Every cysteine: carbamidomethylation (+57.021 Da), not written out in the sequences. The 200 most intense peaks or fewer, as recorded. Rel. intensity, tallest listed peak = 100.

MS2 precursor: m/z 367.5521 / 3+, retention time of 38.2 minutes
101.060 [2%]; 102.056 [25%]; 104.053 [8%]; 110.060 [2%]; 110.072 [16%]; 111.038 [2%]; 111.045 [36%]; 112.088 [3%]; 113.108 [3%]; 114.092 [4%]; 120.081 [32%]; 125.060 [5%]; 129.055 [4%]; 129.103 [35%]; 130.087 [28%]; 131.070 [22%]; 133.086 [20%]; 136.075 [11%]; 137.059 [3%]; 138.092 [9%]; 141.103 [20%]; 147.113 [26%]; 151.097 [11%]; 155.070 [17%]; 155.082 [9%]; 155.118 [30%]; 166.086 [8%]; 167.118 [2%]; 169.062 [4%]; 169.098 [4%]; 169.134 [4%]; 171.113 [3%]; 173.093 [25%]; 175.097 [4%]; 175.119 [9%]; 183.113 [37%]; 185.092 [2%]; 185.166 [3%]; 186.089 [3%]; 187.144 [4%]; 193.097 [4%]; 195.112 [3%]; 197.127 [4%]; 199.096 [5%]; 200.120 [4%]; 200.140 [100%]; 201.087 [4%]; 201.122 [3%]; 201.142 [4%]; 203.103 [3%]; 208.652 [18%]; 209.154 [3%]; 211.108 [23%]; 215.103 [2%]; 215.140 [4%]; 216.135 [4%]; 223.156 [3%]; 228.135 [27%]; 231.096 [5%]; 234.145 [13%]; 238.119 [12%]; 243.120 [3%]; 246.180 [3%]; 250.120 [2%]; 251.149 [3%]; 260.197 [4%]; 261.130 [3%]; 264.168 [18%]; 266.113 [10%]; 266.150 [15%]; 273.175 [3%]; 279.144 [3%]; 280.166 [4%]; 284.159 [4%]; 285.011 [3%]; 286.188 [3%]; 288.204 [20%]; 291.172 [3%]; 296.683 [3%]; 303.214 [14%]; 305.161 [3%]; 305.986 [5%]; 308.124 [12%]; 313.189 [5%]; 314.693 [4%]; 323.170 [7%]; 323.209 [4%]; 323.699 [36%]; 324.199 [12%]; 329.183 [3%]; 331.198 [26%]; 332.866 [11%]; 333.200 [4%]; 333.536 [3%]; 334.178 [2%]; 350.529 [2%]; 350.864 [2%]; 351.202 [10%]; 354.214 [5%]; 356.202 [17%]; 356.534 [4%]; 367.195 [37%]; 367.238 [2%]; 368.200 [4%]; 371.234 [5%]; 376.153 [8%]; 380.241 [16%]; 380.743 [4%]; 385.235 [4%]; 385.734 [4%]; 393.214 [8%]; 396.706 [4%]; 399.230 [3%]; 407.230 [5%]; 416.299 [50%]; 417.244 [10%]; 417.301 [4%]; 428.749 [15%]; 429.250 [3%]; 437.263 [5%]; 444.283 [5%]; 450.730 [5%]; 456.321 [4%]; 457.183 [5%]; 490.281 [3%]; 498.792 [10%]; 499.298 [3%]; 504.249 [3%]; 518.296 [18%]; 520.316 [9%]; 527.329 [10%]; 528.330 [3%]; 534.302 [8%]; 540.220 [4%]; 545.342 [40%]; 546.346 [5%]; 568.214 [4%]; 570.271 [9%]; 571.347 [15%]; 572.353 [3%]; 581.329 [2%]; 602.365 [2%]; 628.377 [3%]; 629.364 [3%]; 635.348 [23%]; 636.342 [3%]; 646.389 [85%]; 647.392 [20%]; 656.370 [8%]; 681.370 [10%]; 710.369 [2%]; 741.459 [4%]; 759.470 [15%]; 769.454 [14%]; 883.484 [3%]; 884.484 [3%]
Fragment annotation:
- 147.113: y1 +K
- 303.214: y2 +R
- 416.299: y3 +I
- 208.652: y3++
- 545.342: y4 +E
- 273.175: y4++
- 646.389: y5 +T
- 323.699: y5++
- 759.470: y6 +L
- 380.241: y6++
- 437.263: y7++ +N
- 228.135: b2 +NL
- 129.103: y1-H2O
- 130.087: y1-NH3
- 286.188: y2-NH3
- 527.329: y4-H2O
- 264.168: y4-H2O++
- 628.377: y5-H2O
- 629.364: y5-NH3
- 314.693: y5-H2O++
- 741.459: y6-H2O
- 371.234: y6-H2O++
- 428.749: y7-NH3++
- 211.108: b2-NH3
- 200.140: a2
- 329.183: internal-NLT
- 102.056: imm E
- 112.088: imm R-NH3
- 201.142: a2 isotope
- 209.154: y3++ isotope
- 324.199: y5++ isotope
- 380.743: y6++ isotope
- 417.301: y3 isotope
- 429.250: y7-NH3++ isotope
- 528.330: y4-H2O isotope
- 546.346: y4 isotope
- 647.392: y5 isotope
Call: NLNLTEIRK
Match confidence: firm, 99%
Modified residues: none
Chemical formula: C47H85N15O15
Theoretical neutral mass: 1099.6350 Da
Cleavages seen: 7 of 8
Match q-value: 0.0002
From protein: Energy-coupling factor transporter ATP-binding protein EcfA2 (ecfA2, Q18CI9)
Position in protein: 75-83
Protein's organism: Clostridioides difficile
Residues the ladder does not order: N1-L2

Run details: Sampled organism(s): Clostridioides difficile 630. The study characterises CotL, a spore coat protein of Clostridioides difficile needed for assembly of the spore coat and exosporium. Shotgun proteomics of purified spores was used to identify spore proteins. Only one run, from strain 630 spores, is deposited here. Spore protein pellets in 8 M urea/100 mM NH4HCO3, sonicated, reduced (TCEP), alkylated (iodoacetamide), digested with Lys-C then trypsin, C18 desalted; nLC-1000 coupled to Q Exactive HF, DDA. The sample: strain: 630; material: spores; extract: total spore proteins, urea 8 M. The protein sample was treated with trypsin for digestion. Measured on Q Exactive HF (HCD).